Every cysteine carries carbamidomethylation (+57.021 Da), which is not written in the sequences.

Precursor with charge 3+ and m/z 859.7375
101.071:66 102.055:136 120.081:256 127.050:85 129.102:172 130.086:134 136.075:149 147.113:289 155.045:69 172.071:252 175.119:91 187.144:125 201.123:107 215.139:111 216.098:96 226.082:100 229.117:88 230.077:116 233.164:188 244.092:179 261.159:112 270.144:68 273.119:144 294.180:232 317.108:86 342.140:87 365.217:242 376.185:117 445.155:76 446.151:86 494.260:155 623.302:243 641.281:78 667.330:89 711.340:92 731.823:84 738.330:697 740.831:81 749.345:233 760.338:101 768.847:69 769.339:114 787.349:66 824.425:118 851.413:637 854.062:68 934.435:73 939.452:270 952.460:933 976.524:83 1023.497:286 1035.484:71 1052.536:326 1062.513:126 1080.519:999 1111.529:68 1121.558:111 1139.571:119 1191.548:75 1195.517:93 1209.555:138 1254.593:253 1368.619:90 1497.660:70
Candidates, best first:
1. GNTSLTHLDLSDNEGATLDEEAFK (99%)
Modified residues: none
Theoretical neutral mass: 2576.1878 Da
Matched intensity: 84%
Labelled peaks:
147.113  y(1)
294.180  y(2)
365.217  y(3)
494.260  y(4)
623.302  y(5)
738.330  y(6)
851.413  y(7)
952.460  y(8)
1023.497  y(9)
1080.519  y(10)
1209.555  y(11)
172.071  b(2)
273.119  b(3)
711.340  b(7)
824.425  b(8)
939.452  b(9)
1052.536  b(10)
1139.571  b(11)
1254.593  b(12)
749.345  b(14) 2+
129.102  y(1)-H2O
130.086  y(1)-NH3
1062.513  y(10)-H2O
1191.548  y(11)-H2O
155.045  b(2)-NH3
342.140  b(4)-H2O
1121.558  b(11)-H2O
740.831  b(14)-NH3 2+
768.847  b(15)-H2O 2+
769.339  b(15)-NH3 2+
854.062  p-NH3 3+
187.144  internal-LT-CO
201.123  internal-SL
215.139  internal-LT
216.098  internal-NT
226.082  internal-NE-H2O
229.117  internal-LD
230.077  internal-DN
244.092  internal-NE
317.108  internal-SDN
445.155  internal-DEEA
446.151  internal-SDNE
102.055  immonium E
120.081  immonium F

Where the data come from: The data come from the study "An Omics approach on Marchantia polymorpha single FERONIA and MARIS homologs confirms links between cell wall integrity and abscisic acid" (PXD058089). The analysed material came from Marchantia polymorpha. Sample details: run type: fraction series; material: thallus with rhizoids; pooled conditions: Tak-1, Tak-2, Mpfer-1, Mpmri-1; extract: strong cation exchange fractionation; fraction: SCX fraction 5. Digestion of the proteins employed trypsin. Mass spectrometer Q Exactive Plus, fragmentation HCD.